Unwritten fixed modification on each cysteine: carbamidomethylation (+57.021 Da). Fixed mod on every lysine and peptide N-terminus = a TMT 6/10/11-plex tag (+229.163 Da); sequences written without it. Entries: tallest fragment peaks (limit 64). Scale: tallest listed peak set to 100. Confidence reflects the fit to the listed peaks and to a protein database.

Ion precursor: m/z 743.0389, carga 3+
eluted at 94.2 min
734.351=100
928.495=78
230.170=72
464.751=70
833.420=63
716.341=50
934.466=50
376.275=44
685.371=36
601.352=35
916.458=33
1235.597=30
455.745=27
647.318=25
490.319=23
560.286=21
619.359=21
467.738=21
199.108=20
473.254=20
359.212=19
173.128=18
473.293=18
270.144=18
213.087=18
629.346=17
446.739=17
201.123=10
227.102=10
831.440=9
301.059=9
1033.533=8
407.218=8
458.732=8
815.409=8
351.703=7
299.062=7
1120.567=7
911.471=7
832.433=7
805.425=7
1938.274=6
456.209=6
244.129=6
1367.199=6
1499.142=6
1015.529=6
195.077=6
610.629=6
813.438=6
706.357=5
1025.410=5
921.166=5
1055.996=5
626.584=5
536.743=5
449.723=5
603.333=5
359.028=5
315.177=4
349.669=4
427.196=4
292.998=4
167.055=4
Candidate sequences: {"ENSSSVTVSDPEM[Oxidation]ENK": "80%", "ENSSSVTVSDP[Oxidation]EMENK": "10%"}
Positional isomers that this scan does not fully resolve.
Protein: UBAP1-MVB12-associated (UMA)-domain containing protein 1 (UMAD1, C9J7I0); Taxon: Homo sapiens; Precursor neutral mass: 2226.095 Da
Peak labels for the leading candidate:
| m/z | ion |
|---|---|
| 173.128 | internal VT-CO |
| 199.108 | internal PE-CO |
| 201.123 | internal VT |
| 213.087 | internal DP |
| 227.102 | internal PE |
| 230.170 | tag ion |
| 359.212 | b(1) |
| 376.275 | y(1) |
| 473.254 | b(2) |
| 473.293 | y(2)-NH3 |
| 490.319 | y(2) |
| 560.286 | b(3) |
| 601.352 | y(3)-H2O |
| 619.359 | y(3) |
| 647.318 | b(4) |
| 706.357 | a(5) |
| 716.341 | b(5)-H2O |
| 734.351 | b(5) |
| 805.425 | a(6) |
| 815.409 | b(6)-H2O |
| 831.440 | y(5)-CH4SO |
| 833.420 | b(6) |
| 916.458 | b(7)-H2O |
| 928.495 | y(6)-CH4SO |
| 934.466 | b(7) |
| 1015.529 | b(8)-H2O |
| 1033.533 | b(8) |
| 1120.567 | b(9) |
| 1235.597 | b(10) |

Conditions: Sample from Homo sapiens. Experimental condition: material: lung tissue; clinical group: never-smoker lung adenocarcinoma without EGFR or ALK alteration; extract: tryptic peptides, high-pH reversed-phase fraction, global proteome; fraction: 10. Proteolytic enzyme: trypsin. These are HCD spectra acquired on Q Exactive.